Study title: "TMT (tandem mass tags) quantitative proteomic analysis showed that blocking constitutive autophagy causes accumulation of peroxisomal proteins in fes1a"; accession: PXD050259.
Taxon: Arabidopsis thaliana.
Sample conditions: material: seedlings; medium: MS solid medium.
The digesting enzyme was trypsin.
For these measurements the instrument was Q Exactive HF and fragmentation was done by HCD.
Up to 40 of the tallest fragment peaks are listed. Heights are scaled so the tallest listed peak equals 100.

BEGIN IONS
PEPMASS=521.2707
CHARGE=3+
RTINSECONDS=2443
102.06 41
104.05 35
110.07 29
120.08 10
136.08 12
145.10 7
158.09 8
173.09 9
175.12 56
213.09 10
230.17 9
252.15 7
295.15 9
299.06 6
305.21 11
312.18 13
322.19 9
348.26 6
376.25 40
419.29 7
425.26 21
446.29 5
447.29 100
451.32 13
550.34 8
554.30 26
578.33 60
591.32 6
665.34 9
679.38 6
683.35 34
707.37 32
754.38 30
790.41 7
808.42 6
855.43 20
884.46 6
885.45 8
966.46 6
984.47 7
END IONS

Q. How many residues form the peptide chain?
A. 11 residues.

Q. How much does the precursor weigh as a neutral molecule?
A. Take the m/z, subtract 1.00728, multiply what remains by 3, and you get 1560.790 Da.

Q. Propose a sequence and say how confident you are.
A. {"[TMTpro]-AAMETAEELHR": 0.99}

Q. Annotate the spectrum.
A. y1 (175.12), y2 (312.18), y3 (425.26), y4 (554.30), y5 (683.35), y6 (754.38), y7 (855.43), y8 (984.47), b1 (376.25), b2 (447.29), b3 (578.33), b4 (707.37), b5 (808.42), y1-NH3 (158.09), y2-NH3 (295.15), y5-H2O (665.34), y8-H2O (966.46), b5-H2O (790.41), a1 (348.26), a2 (419.29), a3 (550.34), a4 (679.38), internal TA-CO (145.10), internal TA (173.09), imm(E) (102.06), imm(M) (104.05), imm(H) (110.07), cleaved tag (305.21)

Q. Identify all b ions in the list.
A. b1, b2, b3, b4 and b5.

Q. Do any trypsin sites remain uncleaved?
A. None.

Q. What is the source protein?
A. (thale cress) hypothetical protein (At1g13690, A0A178WKP3), residues 132 to 142 (shared; other genes: 1).